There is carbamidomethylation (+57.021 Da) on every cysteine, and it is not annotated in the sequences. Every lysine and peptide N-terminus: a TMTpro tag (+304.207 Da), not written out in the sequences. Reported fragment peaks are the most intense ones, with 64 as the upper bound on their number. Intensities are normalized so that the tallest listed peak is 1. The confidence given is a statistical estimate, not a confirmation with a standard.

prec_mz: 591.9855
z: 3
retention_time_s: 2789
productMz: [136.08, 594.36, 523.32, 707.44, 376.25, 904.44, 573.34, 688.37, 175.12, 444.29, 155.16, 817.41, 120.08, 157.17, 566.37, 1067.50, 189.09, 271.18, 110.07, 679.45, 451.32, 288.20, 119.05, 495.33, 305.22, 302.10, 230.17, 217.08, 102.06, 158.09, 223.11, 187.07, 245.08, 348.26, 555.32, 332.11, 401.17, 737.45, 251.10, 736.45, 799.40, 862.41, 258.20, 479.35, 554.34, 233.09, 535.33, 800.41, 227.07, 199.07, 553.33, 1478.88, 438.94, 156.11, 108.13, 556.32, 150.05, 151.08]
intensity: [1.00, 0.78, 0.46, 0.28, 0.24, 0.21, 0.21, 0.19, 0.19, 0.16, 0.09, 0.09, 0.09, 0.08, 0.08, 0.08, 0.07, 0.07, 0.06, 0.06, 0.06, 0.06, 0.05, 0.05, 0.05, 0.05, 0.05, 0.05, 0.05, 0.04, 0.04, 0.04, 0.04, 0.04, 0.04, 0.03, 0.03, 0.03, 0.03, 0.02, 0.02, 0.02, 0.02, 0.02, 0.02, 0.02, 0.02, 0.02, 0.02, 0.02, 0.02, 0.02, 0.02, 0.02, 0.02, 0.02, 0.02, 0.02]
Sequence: AFALYSEDEGVLR [0.99]
Mods: only the fixed ones
Calculated monoisotopic mass: 1772.9270 Da
Precursor mass error: +4.3 ppm
Matched intensity: 87%
Bond coverage: 11 of 12
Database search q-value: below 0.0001
Order not shown by the fragments: G10-V11
Ions assigned:
102.06,imm(E)
120.08,imm(F)
136.08,imm(Y)
158.09,y1-NH3
175.12,y1
187.07,int(EG)
189.09,int(SE-CO)
199.07,int(SE-H2O)
217.08,int(SE)
223.11,int(YS-CO)
233.09,int(YS-H2O)
245.08,int(ED)
251.10,int(YS)
271.18,y2-NH3
288.20,y2
302.10,int(DEG)
305.22,cleaved tag
332.11,int(SED)
348.26,a1
376.25,b1
401.17,int(DEGV)
444.29,y4
495.33,a2
523.32,b2
555.32,y5-H2O
566.37,a3
573.34,y5
594.36,b3
679.45,a4
688.37,y6
707.44,b4
799.40,y7-H2O
817.41,y7
904.44,y8
1067.50,y9

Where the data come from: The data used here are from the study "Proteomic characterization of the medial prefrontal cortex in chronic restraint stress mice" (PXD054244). Species sampled: Mus musculus. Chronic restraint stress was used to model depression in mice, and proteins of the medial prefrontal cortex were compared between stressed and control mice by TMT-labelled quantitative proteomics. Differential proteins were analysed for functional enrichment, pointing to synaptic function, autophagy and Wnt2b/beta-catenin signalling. Conditions of this sample: material: medial prefrontal cortex. Protease for the digest: trypsin. The instrument was Orbitrap Fusion Lumos.